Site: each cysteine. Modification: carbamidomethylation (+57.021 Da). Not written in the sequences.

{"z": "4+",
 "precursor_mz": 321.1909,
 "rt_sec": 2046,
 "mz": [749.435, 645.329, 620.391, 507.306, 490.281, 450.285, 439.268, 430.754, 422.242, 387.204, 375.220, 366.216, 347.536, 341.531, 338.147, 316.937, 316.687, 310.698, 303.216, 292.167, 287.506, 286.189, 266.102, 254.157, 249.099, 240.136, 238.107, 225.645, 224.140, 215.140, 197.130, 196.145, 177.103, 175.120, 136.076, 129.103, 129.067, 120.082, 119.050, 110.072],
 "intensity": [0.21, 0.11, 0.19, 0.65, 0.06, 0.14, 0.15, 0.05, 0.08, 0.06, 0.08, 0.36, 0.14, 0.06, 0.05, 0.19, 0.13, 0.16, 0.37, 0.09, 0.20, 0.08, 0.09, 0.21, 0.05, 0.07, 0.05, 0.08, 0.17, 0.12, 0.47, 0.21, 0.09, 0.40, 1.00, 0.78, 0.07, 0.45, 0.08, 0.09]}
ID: QLYKELGFKR
Confidence in the match: almost certain, 99%
Mods: none | Elemental formula: C60H96N16O15 | Monoisotopic mass: 1280.7241 Da | Matched intensity: 68% | Protein: Prostamide/prostaglandin F synthase (PRXL2B, Q8TBF2)
Ions assigned: 175.120: y(1) +R, 303.216: y(2) +K, 450.285: y(3) +F, 225.645: y(3)^2, 507.306: y(4) +G, 254.157: y(4)^2, 620.391: y(5) +L, 310.698: y(5)^2, 749.435: y(6) +E, 375.220: y(6)^2, 439.268: y(7)^2 +K, 347.536: y(8)^3 +Y, 286.189: y(2)-NH3, 490.281: y(4)-NH3, 366.216: y(6)-H2O^2, 430.754: y(7)-NH3^2, 224.140: b(2)-H2O, 387.204: b(3)-H2O, 645.329: b(5)-NH3, 316.687: parent-H2O^4, 316.937: parent-NH3^4, 292.167: internal-YK, 120.082: imm. F, 136.076: imm. Y

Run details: organism=Homo sapiens. Cleaved with trypsin. Precursors were fragmented using HCD.